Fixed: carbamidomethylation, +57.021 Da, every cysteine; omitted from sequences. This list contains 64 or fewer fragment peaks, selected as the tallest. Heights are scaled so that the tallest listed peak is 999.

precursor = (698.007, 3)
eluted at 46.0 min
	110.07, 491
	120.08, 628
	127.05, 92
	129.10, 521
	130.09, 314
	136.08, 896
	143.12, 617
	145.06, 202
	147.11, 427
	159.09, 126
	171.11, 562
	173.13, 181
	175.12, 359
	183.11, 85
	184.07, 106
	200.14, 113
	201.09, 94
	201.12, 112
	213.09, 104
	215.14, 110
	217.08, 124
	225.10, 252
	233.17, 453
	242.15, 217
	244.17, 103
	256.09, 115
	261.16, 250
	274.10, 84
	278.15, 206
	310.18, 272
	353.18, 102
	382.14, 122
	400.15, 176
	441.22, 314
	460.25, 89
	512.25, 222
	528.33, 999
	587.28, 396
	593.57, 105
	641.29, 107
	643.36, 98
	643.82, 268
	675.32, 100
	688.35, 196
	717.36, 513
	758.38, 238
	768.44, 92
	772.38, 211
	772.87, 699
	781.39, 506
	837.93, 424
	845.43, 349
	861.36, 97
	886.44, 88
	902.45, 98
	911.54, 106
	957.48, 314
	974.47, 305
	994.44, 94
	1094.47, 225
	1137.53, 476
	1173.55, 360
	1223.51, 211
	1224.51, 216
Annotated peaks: {"528.33": "y_4", "772.87": "y_13-NH3++", "120.08": "imm. F", "717.36": "y_12++", "781.39": "y_13++", "233.17": "internal FL-CO", "837.93": "y_14++", "587.28": "y_10++", "1173.55": "y_10", "175.12": "y_1", "957.48": "y_8", "974.47": "y_17++", "643.82": "y_11++", "261.16": "internal FL", "758.38": "y_6", "242.15": "internal IQ", "772.38": "y_13-H2O++", "145.06": "b_2", "173.13": "internal LS-CO", "400.15": "b_5-H2O", "217.08": "internal SE", "256.09": "internal GSE-H2O", "201.12": "internal LS", "641.29": "b_7-H2O", "184.07": "b_3-H2O", "213.09": "internal DP", "643.36": "y_5", "902.45": "y_15++", "201.09": "internal EA", "127.05": "b_2-H2O", "886.44": "y_7", "183.11": "internal LS-H2O", "274.10": "internal GSE"}
Peptide candidates:
1. GSGSEIQFLSEAQDDPQKR (confidence 99%)
PTMs: none
Molecular formula: C87H138N26O34
Calculated mass: 2090.9869 Da
Cleavages seen: 13 of 18
Protein match: UDP-glucuronic acid decarboxylase 1 (UXS1, Q8NBZ7)
Species: Homo sapiens
Order taken from the database: G1-S2, G3-S4, S10-E11, P16-K18

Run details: The specimen is from Homo sapiens. Fragmentation: HCD.